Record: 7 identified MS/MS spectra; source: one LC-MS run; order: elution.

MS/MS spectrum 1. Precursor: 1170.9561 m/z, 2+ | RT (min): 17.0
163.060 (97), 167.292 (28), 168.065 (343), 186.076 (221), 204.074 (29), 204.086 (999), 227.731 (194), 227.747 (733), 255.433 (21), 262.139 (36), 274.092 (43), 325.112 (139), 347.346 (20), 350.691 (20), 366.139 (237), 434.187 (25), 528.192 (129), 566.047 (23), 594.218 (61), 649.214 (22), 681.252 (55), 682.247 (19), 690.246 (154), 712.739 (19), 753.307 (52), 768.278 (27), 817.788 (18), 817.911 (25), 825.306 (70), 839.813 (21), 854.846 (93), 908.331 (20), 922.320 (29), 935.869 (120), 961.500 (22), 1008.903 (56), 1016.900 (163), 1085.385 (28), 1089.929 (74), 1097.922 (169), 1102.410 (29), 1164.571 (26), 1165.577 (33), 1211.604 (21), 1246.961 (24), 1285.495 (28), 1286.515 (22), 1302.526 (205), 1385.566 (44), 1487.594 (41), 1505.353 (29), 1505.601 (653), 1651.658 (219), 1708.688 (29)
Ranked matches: {"VTYN[Glycan:HexNAc2Hex3Fuc1]GSSC[Carbamidomethyl]GDDK": "90%"}
Modified residues: an N-glycan of composition HexNAc2Hex3Fuc1 on N4 and carbamidomethylation on C8
Error: +1.3 ppm
Explained intensity: 66%
Bond coverage: 7 of 11
Neutral mass: 2339.898 Da
Residues the ladder does not order: V1-T2, Y3-N4, G9-D10, D11-K12
Fragment ions:
163.060 97 ?
167.292 28 ?
168.065 343 HexNAc-2H2O oxonium
186.076 221 HexNAc-H2O oxonium
204.074 29 ?
204.086 999 HexNAc oxonium
227.731 194 ?
227.747 733 ?
255.433 21 ?
262.139 36 y2
274.092 43 ?
325.112 139 ?
347.346 20 ?
350.691 20 ?
366.139 237 HexHexNAc oxonium
434.187 25 y4
528.192 129 Hex2HexNAc oxonium
566.047 23 ?
594.218 61 y5
649.214 22 ?
681.252 55 y6
682.247 19 ?
690.246 154 ?
712.739 19 ?
753.307 52 Y1^2
768.278 27 y7
817.788 18 ?
817.911 25 ?
825.306 70 y8
839.813 21 ?
854.846 93 Y2^2
908.331 20 ?
922.320 29 y9-17
935.869 120 Y3^2
961.500 22 ?
1008.903 56 ?
1016.900 163 Y4^2
1085.385 28 y10-17
1089.929 74 ?
1097.922 169 Y5^2
1102.410 29 y10
1164.571 26 ?
1165.577 33 ?
1211.604 21 ?
1246.961 24 ?
1285.495 28 ?
1286.515 22 ?
1302.526 205 Y0
1385.566 44 ?
1487.594 41 ?
1505.353 29 ?
1505.601 653 Y1
1651.658 219 Y1+Fuc
1708.688 29 Y2

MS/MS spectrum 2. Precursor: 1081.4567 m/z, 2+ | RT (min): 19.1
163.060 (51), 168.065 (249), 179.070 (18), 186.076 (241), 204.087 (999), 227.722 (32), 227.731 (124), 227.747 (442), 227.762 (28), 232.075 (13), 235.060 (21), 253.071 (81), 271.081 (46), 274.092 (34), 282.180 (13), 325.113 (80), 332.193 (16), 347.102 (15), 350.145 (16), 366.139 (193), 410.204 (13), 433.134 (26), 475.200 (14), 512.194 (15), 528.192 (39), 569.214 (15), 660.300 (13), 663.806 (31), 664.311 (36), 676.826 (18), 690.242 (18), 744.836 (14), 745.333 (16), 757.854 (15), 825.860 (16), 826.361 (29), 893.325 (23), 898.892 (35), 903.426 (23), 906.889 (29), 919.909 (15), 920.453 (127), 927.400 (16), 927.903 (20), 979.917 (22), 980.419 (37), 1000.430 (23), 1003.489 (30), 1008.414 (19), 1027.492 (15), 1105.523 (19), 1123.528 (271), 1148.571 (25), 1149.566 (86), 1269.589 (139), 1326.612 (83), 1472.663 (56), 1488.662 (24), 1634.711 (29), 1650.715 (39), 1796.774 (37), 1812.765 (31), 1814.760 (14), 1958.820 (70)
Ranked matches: {"LSVEC[Carbamidomethyl]AN[Glycan:HexNAc3Hex3Fuc1]K": "90%"}
Modified residues: carbamidomethylation on C5 and an N-glycan of composition HexNAc3Hex3Fuc1 on N7
Error: +0.5 ppm
Explained intensity: 62%
Bond coverage: 2 of 7
Neutral mass: 2160.899 Da
Residues the ladder does not order: L1-C5, N7-K8
Fragment ions:
163.060 51 ?
168.065 249 HexNAc-2H2O oxonium
179.070 18 ?
186.076 241 HexNAc-H2O oxonium
204.087 999 HexNAc oxonium
227.722 32 ?
227.731 124 ?
227.747 442 ?
227.762 28 ?
232.075 13 internal-C[Carbamidomethyl]A
235.060 21 ?
253.071 81 ?
271.081 46 ?
274.092 34 ?
282.180 13 b3-18
325.113 80 ?
332.193 16 y3
347.102 15 ?
350.145 16 ?
366.139 193 HexHexNAc oxonium
410.204 13 ?
433.134 26 ?
475.200 14 y4-17
512.194 15 HexHexNAcFuc oxonium
528.192 39 Hex2HexNAc oxonium
569.214 15 ?
660.300 13 b6
663.806 31 Y2^2
664.311 36 Y2^2 isotope
676.826 18 ?
690.242 18 ?
744.836 14 Y3^2
745.333 16 Y3^2 isotope
757.854 15 ?
825.860 16 Y4^2
826.361 29 Y4^2 isotope
893.325 23 ?
898.892 35 ?
903.426 23 ?
906.889 29 Y5^2
919.909 15 ?
920.453 127 Y0
927.400 16 ?
927.903 20 ?
979.917 22 ?
980.419 37 ?
1000.430 23 ?
1003.489 30 ?
1008.414 19 ?
1027.492 15 ?
1105.523 19 ?
1123.528 271 Y1
1148.571 25 ?
1149.566 86 ?
1269.589 139 Y1+Fuc
1326.612 83 Y2
1472.663 56 Y2+Fuc
1488.662 24 Y3
1634.711 29 ?
1650.715 39 Y4
1796.774 37 ?
1812.765 31 Y5
1814.760 14 ?
1958.820 70 ?

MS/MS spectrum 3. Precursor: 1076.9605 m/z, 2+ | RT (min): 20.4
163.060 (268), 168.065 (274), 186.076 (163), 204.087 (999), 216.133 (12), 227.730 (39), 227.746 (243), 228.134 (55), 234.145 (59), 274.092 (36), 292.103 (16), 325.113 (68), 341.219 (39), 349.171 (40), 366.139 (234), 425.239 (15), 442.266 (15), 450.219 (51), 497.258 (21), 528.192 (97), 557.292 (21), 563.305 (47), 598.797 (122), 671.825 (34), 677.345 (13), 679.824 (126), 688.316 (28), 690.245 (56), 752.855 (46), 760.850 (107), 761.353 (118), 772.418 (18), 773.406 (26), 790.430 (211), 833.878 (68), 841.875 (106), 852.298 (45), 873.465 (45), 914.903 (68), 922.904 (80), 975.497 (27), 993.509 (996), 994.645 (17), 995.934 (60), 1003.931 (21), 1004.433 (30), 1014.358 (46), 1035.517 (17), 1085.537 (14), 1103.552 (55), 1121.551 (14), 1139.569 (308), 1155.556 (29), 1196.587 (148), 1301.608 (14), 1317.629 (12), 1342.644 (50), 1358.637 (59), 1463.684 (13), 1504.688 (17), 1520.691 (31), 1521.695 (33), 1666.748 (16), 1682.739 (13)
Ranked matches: {"LNLTDSK, glycosylated (about 1362 Da of glycan, composition uncertain)": "90%"}
Neutral mass: 2151.906 Da
Fragment ions:
163.060 268 ?
168.065 274 HexNAc-2H2O oxonium
186.076 163 HexNAc-H2O oxonium
204.087 999 HexNAc oxonium
216.133 12 y2-18
227.730 39 ?
227.746 243 ?
228.134 55 b2
234.145 59 y2
274.092 36 ?
292.103 16 ?
325.113 68 ?
341.219 39 b3
349.171 40 y3
366.139 234 HexHexNAc oxonium
425.239 15 b4-17
442.266 15 b4
450.219 51 y4
497.258 21 Y1^2
528.192 97 Hex2HexNAc oxonium
557.292 21 b5
563.305 47 y5
598.797 122 Y2^2
671.825 34 Y2+Fuc^2
677.345 13 y6
679.824 126 Y3^2
688.316 28 ?
690.245 56 ?
752.855 46 ?
760.850 107 Y4^2
761.353 118 Y4^2 isotope
772.418 18 ?
773.406 26 ?
790.430 211 Y0
833.878 68 ?
841.875 106 Y5^2
852.298 45 ?
873.465 45 ?
914.903 68 ?
922.904 80 ?
975.497 27 ?
993.509 996 Y1
994.645 17 ?
995.934 60 ?
1003.931 21 ?
1004.433 30 ?
1014.358 46 ?
1035.517 17 ?
1085.537 14 ?
1103.552 55 ?
1121.551 14 ?
1139.569 308 Y1+Fuc
1155.556 29 ?
1196.587 148 Y2
1301.608 14 ?
1317.629 12 ?
1342.644 50 Y2+Fuc
1358.637 59 Y3
1463.684 13 ?
1504.688 17 ?
1520.691 31 Y4
1521.695 33 Y4 isotope
1666.748 16 ?
1682.739 13 Y5

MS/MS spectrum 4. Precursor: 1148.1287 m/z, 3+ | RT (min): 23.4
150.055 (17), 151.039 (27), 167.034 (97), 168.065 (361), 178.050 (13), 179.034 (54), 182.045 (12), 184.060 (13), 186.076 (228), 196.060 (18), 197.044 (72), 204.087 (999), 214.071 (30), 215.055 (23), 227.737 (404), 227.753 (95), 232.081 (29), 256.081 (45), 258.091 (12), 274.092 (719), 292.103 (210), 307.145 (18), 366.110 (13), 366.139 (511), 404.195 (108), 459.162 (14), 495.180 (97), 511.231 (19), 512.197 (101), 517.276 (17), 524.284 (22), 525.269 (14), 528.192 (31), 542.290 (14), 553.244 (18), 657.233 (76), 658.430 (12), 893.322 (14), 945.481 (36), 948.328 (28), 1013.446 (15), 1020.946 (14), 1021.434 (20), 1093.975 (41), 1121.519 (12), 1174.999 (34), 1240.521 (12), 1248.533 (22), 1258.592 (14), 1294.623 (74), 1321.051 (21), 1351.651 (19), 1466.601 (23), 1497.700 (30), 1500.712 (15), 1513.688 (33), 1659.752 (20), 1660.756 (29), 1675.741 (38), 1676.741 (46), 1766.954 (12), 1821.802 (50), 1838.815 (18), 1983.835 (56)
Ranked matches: {"GGNVTLPC[Carbamidomethyl]K plus an N-glycan near 2497 Da; its composition is open": "90%"}
Neutral mass: 3441.364 Da
Fragment ions:
150.055 17 ?
151.039 27 ?
167.034 97 ?
168.065 361 HexNAc-2H2O oxonium
178.050 13 ?
179.034 54 ?
182.045 12 ?
184.060 13 ?
186.076 228 HexNAc-H2O oxonium
196.060 18 ?
197.044 72 ?
204.087 999 HexNAc oxonium
214.071 30 ?
215.055 23 ?
227.737 404 ?
227.753 95 ?
232.081 29 ?
256.081 45 ?
258.091 12 internal-PC[Carbamidomethyl]
274.092 719 NeuAc-H2O oxonium
292.103 210 NeuAc oxonium
307.145 18 y2
366.110 13 ?
366.139 511 HexHexNAc oxonium
404.195 108 y3
459.162 14 ?
495.180 97 ?
511.231 19 ?
512.197 101 HexHexNAcFuc oxonium
517.276 17 y4
524.284 22 b6-18
525.269 14 b6-17
528.192 31 Hex2HexNAc oxonium
542.290 14 b6
553.244 18 ?
657.233 76 HexHexNAcNeuAc oxonium
658.430 12 ?
893.322 14 ?
945.481 36 Y0
948.328 28 ?
1013.446 15 ?
1020.946 14 ?
1021.434 20 ?
1093.975 41 ?
1121.519 12 ?
1174.999 34 ?
1240.521 12 ?
1248.533 22 ?
1258.592 14 ?
1294.623 74 Y1+Fuc
1321.051 21 ?
1351.651 19 Y2
1466.601 23 ?
1497.700 30 Y2+Fuc
1500.712 15 ?
1513.688 33 Y3
1659.752 20 ?
1660.756 29 ?
1675.741 38 Y4
1676.741 46 Y4 isotope
1766.954 12 ?
1821.802 50 ?
1838.815 18 ?
1983.835 56 ?

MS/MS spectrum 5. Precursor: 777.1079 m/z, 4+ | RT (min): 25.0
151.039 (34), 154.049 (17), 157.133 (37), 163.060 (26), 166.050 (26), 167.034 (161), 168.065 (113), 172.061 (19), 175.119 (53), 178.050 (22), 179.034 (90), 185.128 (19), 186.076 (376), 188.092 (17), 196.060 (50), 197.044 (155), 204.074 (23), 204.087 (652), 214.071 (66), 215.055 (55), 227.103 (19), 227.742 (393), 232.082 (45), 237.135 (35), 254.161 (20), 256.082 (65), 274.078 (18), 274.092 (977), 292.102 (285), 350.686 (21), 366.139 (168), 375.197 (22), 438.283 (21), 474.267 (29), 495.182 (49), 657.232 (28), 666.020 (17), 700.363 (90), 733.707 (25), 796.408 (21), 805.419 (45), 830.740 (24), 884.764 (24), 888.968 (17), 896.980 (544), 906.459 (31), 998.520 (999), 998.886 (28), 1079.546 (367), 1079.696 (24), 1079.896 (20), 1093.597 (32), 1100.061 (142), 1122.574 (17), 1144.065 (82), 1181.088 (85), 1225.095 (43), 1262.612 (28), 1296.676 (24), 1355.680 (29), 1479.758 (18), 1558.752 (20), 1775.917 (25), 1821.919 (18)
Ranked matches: {"ALPRPVTTQEPEVAER and O-linked sugar of composition HexNAc2Hex2NeuAc2 (+1312.455 Da), position not fixed by the fragments": "90%"}
Neutral mass: 3104.402 Da
Fragment ions:
151.039 34 ?
154.049 17 ?
157.133 37 a2
163.060 26 ?
166.050 26 ?
167.034 161 ?
168.065 113 HexNAc-2H2O oxonium
172.061 19 ?
175.119 53 y1
178.050 22 ?
179.034 90 ?
185.128 19 b2
186.076 376 HexNAc-H2O oxonium
188.092 17 ?
196.060 50 ?
197.044 155 ?
204.074 23 ?
204.087 652 HexNAc oxonium
214.071 66 ?
215.055 55 ?
227.103 19 internal-EP
227.742 393 ?
232.082 45 ?
237.135 35 ?
254.161 20 internal-PR
256.082 65 ?
274.078 18 ?
274.092 977 NeuAc-H2O oxonium
292.102 285 NeuAc oxonium
350.686 21 y6^2
366.139 168 HexHexNAc oxonium
375.197 22 y3
438.283 21 b4
474.267 29 y4
495.182 49 ?
657.232 28 HexHexNAcNeuAc oxonium
666.020 17 Y1^3
700.363 90 y6
733.707 25 ?
796.408 21 y14-17^2
805.419 45 ?
830.740 24 ?
884.764 24 ?
888.968 17 ?
896.980 544 Y0^2
906.459 31 ?
998.520 999 Y1^2
998.886 28 ?
1079.546 367 ?
1079.696 24 ?
1079.896 20 ?
1093.597 32 b10
1100.061 142 ?
1122.574 17 ?
1144.065 82 ?
1181.088 85 ?
1225.095 43 ?
1262.612 28 ?
1296.676 24 ?
1355.680 29 y12
1479.758 18 ?
1558.752 20 ?
1775.917 25 ?
1821.919 18 ?

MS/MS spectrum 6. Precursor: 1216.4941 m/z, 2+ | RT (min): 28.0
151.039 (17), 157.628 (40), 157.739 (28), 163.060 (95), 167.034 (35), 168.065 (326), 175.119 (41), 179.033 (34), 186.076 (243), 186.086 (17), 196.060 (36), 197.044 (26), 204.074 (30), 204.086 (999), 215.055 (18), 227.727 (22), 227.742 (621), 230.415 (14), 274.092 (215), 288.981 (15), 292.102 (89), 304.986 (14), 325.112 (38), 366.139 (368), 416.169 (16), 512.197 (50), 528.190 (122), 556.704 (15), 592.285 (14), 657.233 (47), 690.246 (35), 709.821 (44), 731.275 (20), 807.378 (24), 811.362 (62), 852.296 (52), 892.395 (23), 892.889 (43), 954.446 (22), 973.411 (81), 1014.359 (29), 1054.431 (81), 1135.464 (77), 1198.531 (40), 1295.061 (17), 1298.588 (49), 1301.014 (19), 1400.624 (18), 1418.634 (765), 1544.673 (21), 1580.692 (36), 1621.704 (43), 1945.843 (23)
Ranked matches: {"FNFTNC[Carbamidomethyl]ASVR plus an N-glycan near 1216 Da; its composition is open": "90%"}
Neutral mass: 2430.974 Da
Fragment ions:
151.039 17 ?
157.628 40 ?
157.739 28 ?
163.060 95 ?
167.034 35 ?
168.065 326 HexNAc-2H2O oxonium
175.119 41 y1
179.033 34 ?
186.076 243 HexNAc-H2O oxonium
186.086 17 ?
196.060 36 ?
197.044 26 ?
204.074 30 ?
204.086 999 HexNAc oxonium
215.055 18 ?
227.727 22 ?
227.742 621 ?
230.415 14 ?
274.092 215 ?
288.981 15 ?
292.102 89 ?
304.986 14 ?
325.112 38 ?
366.139 368 HexHexNAc oxonium
416.169 16 ?
512.197 50 ?
528.190 122 Hex2HexNAc oxonium
556.704 15 ?
592.285 14 y5
657.233 47 ?
690.246 35 ?
709.821 44 Y1^2
731.275 20 ?
807.378 24 y7
811.362 62 Y2^2
852.296 52 ?
892.395 23 Y3^2
892.889 43 Y3^2 isotope
954.446 22 y8
973.411 81 Y4^2
1014.359 29 ?
1054.431 81 Y5^2
1135.464 77 ?
1198.531 40 ?
1295.061 17 ?
1298.588 49 ?
1301.014 19 ?
1400.624 18 ?
1418.634 765 Y1
1544.673 21 ?
1580.692 36 ?
1621.704 43 Y2
1945.843 23 Y4

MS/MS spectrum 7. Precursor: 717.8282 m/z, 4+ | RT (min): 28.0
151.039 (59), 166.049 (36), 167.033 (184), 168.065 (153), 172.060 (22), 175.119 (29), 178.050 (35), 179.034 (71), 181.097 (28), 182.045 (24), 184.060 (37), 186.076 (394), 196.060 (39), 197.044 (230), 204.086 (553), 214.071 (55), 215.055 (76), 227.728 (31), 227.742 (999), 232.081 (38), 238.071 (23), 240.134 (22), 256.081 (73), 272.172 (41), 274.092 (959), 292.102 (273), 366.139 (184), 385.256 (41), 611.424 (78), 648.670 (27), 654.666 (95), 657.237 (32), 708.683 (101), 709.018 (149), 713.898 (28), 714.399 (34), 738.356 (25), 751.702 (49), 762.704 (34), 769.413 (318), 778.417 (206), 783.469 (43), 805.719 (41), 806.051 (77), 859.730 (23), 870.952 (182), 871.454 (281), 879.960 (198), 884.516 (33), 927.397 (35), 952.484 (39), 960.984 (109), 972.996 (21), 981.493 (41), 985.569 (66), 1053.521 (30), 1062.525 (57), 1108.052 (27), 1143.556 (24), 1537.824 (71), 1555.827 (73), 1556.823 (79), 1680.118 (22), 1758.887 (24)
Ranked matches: {"EPSEKTTGDIILPR with O-linked sugar of composition HexNAc2Hex2NeuAc2 (+1312.455 Da) (unlocalised)": "90%"}
Neutral mass: 2867.284 Da
Fragment ions:
151.039 59 ?
166.049 36 ?
167.033 184 ?
168.065 153 HexNAc-2H2O oxonium
172.060 22 ?
175.119 29 y1
178.050 35 ?
179.034 71 ?
181.097 28 ?
182.045 24 ?
184.060 37 ?
186.076 394 HexNAc-H2O oxonium
196.060 39 ?
197.044 230 ?
204.086 553 HexNAc oxonium
214.071 55 ?
215.055 76 ?
227.728 31 ?
227.742 999 ?
232.081 38 ?
238.071 23 ?
240.134 22 ?
256.081 73 ?
272.172 41 y2
274.092 959 NeuAc-H2O oxonium
292.102 273 NeuAc oxonium
366.139 184 HexHexNAc oxonium
385.256 41 y3
611.424 78 y5
648.670 27 ?
654.666 95 ?
657.237 32 HexHexNAcNeuAc oxonium
708.683 101 ?
709.018 149 ?
713.898 28 y13^2
714.399 34 y13^2 isotope
738.356 25 ?
751.702 49 ?
762.704 34 ?
769.413 318 ?
778.417 206 Y0^2
783.469 43 y7
805.719 41 ?
806.051 77 ?
859.730 23 ?
870.952 182 ?
871.454 281 ?
879.960 198 Y1^2
884.516 33 y8
927.397 35 b9-18
952.484 39 ?
960.984 109 ?
972.996 21 ?
981.493 41 ?
985.569 66 y9
1053.521 30 ?
1062.525 57 ?
1108.052 27 ?
1143.556 24 ?
1537.824 71 ?
1555.827 73 Y0
1556.823 79 Y0 isotope
1680.118 22 ?
1758.887 24 ?

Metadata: Protease for the digest: trypsin. Fragmentation type: HCD.